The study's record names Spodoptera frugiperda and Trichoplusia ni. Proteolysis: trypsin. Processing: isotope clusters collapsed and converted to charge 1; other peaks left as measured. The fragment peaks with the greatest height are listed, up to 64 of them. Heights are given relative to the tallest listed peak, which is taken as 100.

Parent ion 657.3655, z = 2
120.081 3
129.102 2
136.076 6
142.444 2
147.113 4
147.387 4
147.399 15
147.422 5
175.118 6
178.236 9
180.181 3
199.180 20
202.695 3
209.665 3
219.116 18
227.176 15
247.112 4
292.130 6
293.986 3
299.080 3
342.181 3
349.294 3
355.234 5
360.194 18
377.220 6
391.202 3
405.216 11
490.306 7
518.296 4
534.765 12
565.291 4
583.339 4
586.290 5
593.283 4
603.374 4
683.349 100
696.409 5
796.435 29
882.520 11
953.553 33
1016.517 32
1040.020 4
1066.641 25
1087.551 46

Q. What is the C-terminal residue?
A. Arginine, symbol R.

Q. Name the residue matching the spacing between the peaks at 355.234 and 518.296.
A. With a residue mass of 163.063, tyrosine (Y) matches the gap of 163.062.

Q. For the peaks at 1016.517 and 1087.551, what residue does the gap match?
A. A gap of 71.034 fits alanine (A), residue mass 71.037.

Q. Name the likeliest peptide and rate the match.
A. LLAGYLPPNAER (confidence 99%)

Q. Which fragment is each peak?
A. [(136.076, "imm. Y"), (175.118, "y(1)"), (199.180, "a(2)"), (227.176, "b(2)"), (292.130, "internal AGY"), (342.181, "y(6)++"), (355.234, "b(4)"), (405.216, "internal LAGY"), (490.306, "a(5)"), (518.296, "b(5)"), (586.290, "y(5)"), (683.349, "y(6)"), (796.435, "y(7)"), (1016.517, "y(9)"), (1087.551, "y(10)")]

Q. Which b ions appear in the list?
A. b2, b4 and b5.

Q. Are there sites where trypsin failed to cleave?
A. Missed sites: 0.

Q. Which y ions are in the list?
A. y1, y5, y6, y7, y9 and y10.

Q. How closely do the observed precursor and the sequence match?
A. The calculated m/z is 657.3642, so the error is +1.9 ppm.